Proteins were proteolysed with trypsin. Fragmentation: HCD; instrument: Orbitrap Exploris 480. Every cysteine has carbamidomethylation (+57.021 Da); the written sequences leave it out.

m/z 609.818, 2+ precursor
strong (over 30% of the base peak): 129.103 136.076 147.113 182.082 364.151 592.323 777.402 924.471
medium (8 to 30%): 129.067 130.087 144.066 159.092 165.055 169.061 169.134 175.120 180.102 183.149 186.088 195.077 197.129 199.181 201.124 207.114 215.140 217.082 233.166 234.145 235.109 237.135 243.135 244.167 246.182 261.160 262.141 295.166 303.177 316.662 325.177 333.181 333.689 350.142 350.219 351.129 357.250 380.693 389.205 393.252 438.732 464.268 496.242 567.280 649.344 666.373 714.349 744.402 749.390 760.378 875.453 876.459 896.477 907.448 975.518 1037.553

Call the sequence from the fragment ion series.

The precursor's neutral mass is 1217.621 Da, given m/z 609.818 and charge 2+.

Start at 1.007 (a proton) and follow the b series from the N-terminus:
b2 237.135: +236.128 = possibly H + V
b3 350.219: +113.084 = L/I
b4 464.268: +114.049 = N
b5 592.323: +128.055 = Q
b6 649.344: +57.021 = G
b7 777.402: +128.058 = Q
b8 924.471: +147.069 = F
b9 1037.553: +113.082 = L/I
From the end of the b ladder to the whole peptide (MH+, less water): 163.07 = Y

These steps get as far as [gap 236.128]LNQGQFLY, leaving the gaps open. Each L may be isoleucine.

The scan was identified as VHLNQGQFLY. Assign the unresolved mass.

236.128 = VH (calculated 236.127)
Whole peptide: calculated 1217.619 Da, measured 1217.621.

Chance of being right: 0.99
Peaks accounted for: 182.082 (y1), 295.166 (y2), 237.135 (b2), 350.219 (b3), 464.268 (b4), 592.323 (b5), 649.344 (b6), 325.177 (b6++), 777.402 (b7), 389.205 (b7++), 924.471 (b8), 1037.553 (b9), 316.662 (b6-NH3++), 760.378 (b7-NH3), 380.693 (b7-NH3++), 907.448 (b8-NH3), 896.477 (a8), 136.076 (immonium Y)